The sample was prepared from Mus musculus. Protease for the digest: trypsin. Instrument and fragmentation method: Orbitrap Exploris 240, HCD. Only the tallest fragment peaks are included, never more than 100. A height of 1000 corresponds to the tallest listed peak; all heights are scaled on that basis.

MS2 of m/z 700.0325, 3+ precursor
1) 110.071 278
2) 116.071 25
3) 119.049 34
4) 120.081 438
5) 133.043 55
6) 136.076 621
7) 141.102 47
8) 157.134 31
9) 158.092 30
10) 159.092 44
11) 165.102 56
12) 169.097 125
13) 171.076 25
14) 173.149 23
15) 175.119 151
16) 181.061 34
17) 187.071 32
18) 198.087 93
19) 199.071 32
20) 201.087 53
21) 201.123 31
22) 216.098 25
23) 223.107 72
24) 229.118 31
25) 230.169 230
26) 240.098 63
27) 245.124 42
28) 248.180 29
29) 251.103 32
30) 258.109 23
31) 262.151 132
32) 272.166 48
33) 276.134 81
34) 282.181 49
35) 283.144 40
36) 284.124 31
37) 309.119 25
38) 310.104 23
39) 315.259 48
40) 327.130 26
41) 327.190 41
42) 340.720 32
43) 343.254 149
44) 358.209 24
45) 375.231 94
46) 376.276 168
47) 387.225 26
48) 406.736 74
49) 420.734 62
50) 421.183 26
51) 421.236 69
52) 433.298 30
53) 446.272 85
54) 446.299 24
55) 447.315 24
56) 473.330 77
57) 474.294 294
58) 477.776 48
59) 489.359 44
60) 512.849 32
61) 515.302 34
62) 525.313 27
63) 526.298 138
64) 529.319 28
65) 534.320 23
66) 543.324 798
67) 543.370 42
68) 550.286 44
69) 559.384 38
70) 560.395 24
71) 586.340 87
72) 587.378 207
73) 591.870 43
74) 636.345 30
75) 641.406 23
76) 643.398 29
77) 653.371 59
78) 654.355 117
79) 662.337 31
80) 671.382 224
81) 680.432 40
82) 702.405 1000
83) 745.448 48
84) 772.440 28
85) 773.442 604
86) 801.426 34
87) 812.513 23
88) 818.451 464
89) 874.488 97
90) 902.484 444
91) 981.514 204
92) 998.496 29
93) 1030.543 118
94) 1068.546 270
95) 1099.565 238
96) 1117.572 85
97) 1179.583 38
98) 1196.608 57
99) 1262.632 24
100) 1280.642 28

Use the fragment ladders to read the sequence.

At charge 3+, a precursor m/z of 700.0325 gives a neutral mass of 2097.076 Da.

y ladder as read from the C-terminus, with water plus a proton (19.018) as the base:
y1 175.119: +156.101 = R
y2 262.151: +87.032 = S
y3 375.231: +113.080 = L/I
y4 446.272: +71.041 = A
y5 543.324: +97.052 = P
y6 671.382: +128.058 = Q
y7 818.451: +147.069 = F
y8 981.514: +163.063 = Y
y9 1068.546: +87.032 = S
y10 1196.608: +128.062 = Q
The last y ion falls 901.47 short of MH+, which corresponds to an unread stretch

b ions in order from the N-terminus, measured from a proton (1.007):
b1 343.254: +342.247 = L/I with the terminal +229.16
b2 474.294: +131.040 = M
b3 587.378: +113.084 = L/I
b4 702.405: +115.027 = D
b5 773.442: +71.037 = A
b6 902.484: +129.042 = E
b7 1030.543: +128.059 = Q
b8 1117.572: +87.029 = S
b9 1280.642: +163.070 = Y

[+229.1629]-LMIDAEQSYFQPAISR is the matched peptide, and its calculated mass is 2097.077 Da. Note that the steps do not separate L from I.

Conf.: 0.99
Annotated peaks: y1 at 175.119; y2 at 262.151; y3 at 375.231; y4 at 446.272; y5 at 543.324; y5^2 at 272.166; y6 at 671.382; y7 at 818.451; y8 at 981.514; y9 at 1068.546; y10 at 1196.608; b1 at 343.254; b2 at 474.294; b3 at 587.378; b4 at 702.405; b5 at 773.442; b6 at 902.484; b7 at 1030.543; b8 at 1117.572; b9 at 1280.642; y1-NH3 at 158.092; y2-NH3 at 245.124; y3-NH3 at 358.209; y5-H2O at 525.313; y5-NH3 at 526.298; y6-H2O at 653.371; y6-NH3 at 654.355; y6-H2O^2 at 327.190; y7-NH3 at 801.426; y10-NH3 at 1179.583; b8-H2O at 1099.565; b9-H2O at 1262.632; a1 at 315.259; a2 at 446.299; a3 at 559.384; a5 at 745.448; a6 at 874.488; internal PA-CO at 141.102; internal PA at 169.097; internal DA at 187.071; internal QS-H2O at 198.087; internal AE at 201.087; internal IS at 201.123; internal QS at 216.098; internal SY-CO at 223.107; internal ID at 229.118; internal EQ-H2O at 240.098; internal SY at 251.103; internal EQ at 258.109; internal FQ at 276.134; internal PAI at 282.181; F immonium at 120.081; Y immonium at 136.076; intact tag at 230.169